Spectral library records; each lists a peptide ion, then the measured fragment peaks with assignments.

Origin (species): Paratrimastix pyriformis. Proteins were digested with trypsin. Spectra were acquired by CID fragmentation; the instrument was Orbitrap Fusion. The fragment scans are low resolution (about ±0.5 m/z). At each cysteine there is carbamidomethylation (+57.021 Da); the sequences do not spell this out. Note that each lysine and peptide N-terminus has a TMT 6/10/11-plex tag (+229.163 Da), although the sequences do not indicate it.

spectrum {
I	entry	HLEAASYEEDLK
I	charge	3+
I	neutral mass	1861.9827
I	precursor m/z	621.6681
mz,rel_int,label
230.27,0.02,
259.21,0.01,
293.18,0.02,
305.23,0.01,
340.81,0.05,b4++
367.29,0.03,b1
375.59,0.06,
376.34,0.67,y1
377.26,0.04,y1 isotope
410.76,0.15,b6-H2O++
411.37,0.02,
419.78,0.09,b6++
422.16,0.02,
422.95,0.02,
431.82,0.02,y5++
478.19,0.04,
487.30,0.03,
488.30,0.01,
489.40,0.26,y2
490.42,0.02,y2 isotope
491.48,0.01,
492.32,0.19,b7-H2O++
501.29,0.04,b7++
504.18,0.04,
513.31,0.05,y6++
547.76,0.02,y7-H2O++
551.86,0.05,
556.89,0.06,
564.89,0.02,
565.83,0.58,b8++
567.13,0.01,
586.30,0.02,y3-H2O
589.55,0.05,
603.38,0.01,
604.36,0.30,y3
605.31,0.02,y3 isotope
606.02,0.05,
609.67,0.13,
612.71,0.02,
630.35,0.08,b9++
678.91,0.04,b10-H2O++
680.31,0.04,b4
687.89,1.00,b10++
715.47,0.04,y4-H2O
730.42,0.09,
732.22,0.01,
733.37,0.28,y4
734.38,0.03,y4 isotope
735.38,0.04,b11-H2O++
743.55,0.02,
744.42,0.71,b11++
751.40,0.11,b5
752.85,0.02,
820.43,0.05,b6-H2O
826.43,0.01,
838.55,0.11,b6
844.65,0.03,
862.46,0.14,y5
863.84,0.02,
983.54,0.02,
1001.55,0.04,b7
1025.63,0.02,y6
1112.65,0.02,
1130.58,0.03,b8
}
Posterior probability: 0.99

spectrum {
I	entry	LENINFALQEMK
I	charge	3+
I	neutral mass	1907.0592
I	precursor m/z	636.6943
mz,rel_int,label
230.27,0.02,
242.18,0.02,
258.17,0.03,
313.24,0.02,
371.19,0.03,
373.92,0.07,
376.32,0.33,y1
377.30,0.07,y1 isotope
382.77,0.04,y4++
383.42,0.02,
407.33,0.01,
430.84,0.04,
439.50,0.05,y5++
442.21,0.01,
466.54,0.01,
474.77,0.01,
480.92,0.18,b6++
482.01,0.01,
489.34,0.01,
507.35,0.47,y2
508.36,0.11,y2 isotope
509.40,0.01,
516.25,0.28,b7++
516.87,0.22,
548.58,0.02,
564.51,0.01,
573.11,0.39,b8++
586.30,0.01,
618.34,0.09,y3-H2O
619.37,0.03,
625.07,0.02,
693.18,0.03,
699.44,0.02,b4
700.49,0.01,
701.77,1.00,b10++
746.34,0.01,
747.63,0.05,
764.45,0.14,y4
765.52,0.06,y4 isotope
767.24,0.19,b11++
768.37,0.01,
813.50,0.05,b5
814.61,0.02,b5 isotope
877.46,0.03,y5
878.48,0.01,y5 isotope
960.57,0.04,b6
961.69,0.03,b6 isotope
1031.64,0.13,b7
1032.68,0.10,b7 isotope
1144.72,0.07,b8
1145.75,0.07,
}
Posterior probability: 0.99

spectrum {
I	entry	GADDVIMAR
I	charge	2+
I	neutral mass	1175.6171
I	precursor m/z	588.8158
mz,rel_int,label
175.16,0.02,
229.19,0.01,
230.21,0.04,
271.99,0.01,
287.30,0.01,
329.27,0.01,
336.24,0.02,
344.38,0.02,
345.23,0.01,
357.98,0.04,
360.20,0.05,y3-NH3
376.33,0.01,
377.19,0.01,
393.75,0.29,
394.45,0.02,
401.05,0.01,
449.35,0.02,
457.66,0.07,
466.48,0.01,
473.22,0.18,b3
490.33,0.02,
500.28,0.06,
505.80,0.02,
514.35,0.05,
516.32,0.04,
523.23,0.06,
525.33,0.01,
552.88,1.00,
556.83,0.02,
558.19,0.02,
567.50,0.01,
569.18,0.01,
570.87,0.02,
572.23,0.03,y5-NH3
579.89,0.09,p-H2O++
582.51,0.01,
687.34,0.06,
704.28,0.12,y6
786.45,0.02,
800.38,0.11,b6
801.56,0.01,b6 isotope
819.42,0.02,
848.40,0.03,
897.43,0.03,
931.51,0.05,b7
947.45,0.04,
1002.63,0.06,b8
1018.44,0.06,
1019.45,0.06,
1020.47,0.03,
1021.49,0.03,
1022.57,0.05,
}
Posterior probability: 0.99

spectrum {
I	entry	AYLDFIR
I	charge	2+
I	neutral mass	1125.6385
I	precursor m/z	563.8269
mz,rel_int,label
175.18,0.08,y1
230.19,0.05,
233.25,0.02,
248.06,0.01,
271.22,0.02,y2-NH3
273.36,0.02,
301.28,0.05,b1
376.33,0.06,
400.30,0.02,
418.38,0.03,
435.28,0.85,y3
436.20,0.04,
440.18,0.02,
447.27,0.01,
451.39,0.02,
453.74,0.01,
464.24,0.05,b2
477.81,0.04,
504.14,0.02,
508.57,0.01,
519.64,0.03,
521.32,0.01,
524.04,0.04,
532.11,0.01,
533.14,0.02,
536.15,0.14,
537.25,0.02,
538.42,0.01,
542.28,0.02,
543.02,0.02,
545.70,0.02,
546.39,0.01,
548.09,0.01,
550.22,0.03,y4
551.78,0.01,
552.56,0.02,
554.84,0.10,p-H2O++
555.96,0.02,
557.91,0.01,
577.33,0.04,b3
579.40,0.01,
591.10,0.07,
595.45,0.01,
607.58,0.01,
649.23,0.02,
657.47,0.03,
663.36,0.02,y5
692.30,1.00,b4
693.26,0.05,b4 isotope
694.10,0.02,
751.07,0.01,
811.47,0.01,
826.44,0.07,y6
839.42,0.23,b5
897.60,0.04,
924.44,0.02,
952.57,0.15,b6
953.79,0.02,
968.46,0.04,
969.48,0.08,
970.57,0.04,
971.47,0.07,
972.53,0.06,
}
Posterior probability: 0.99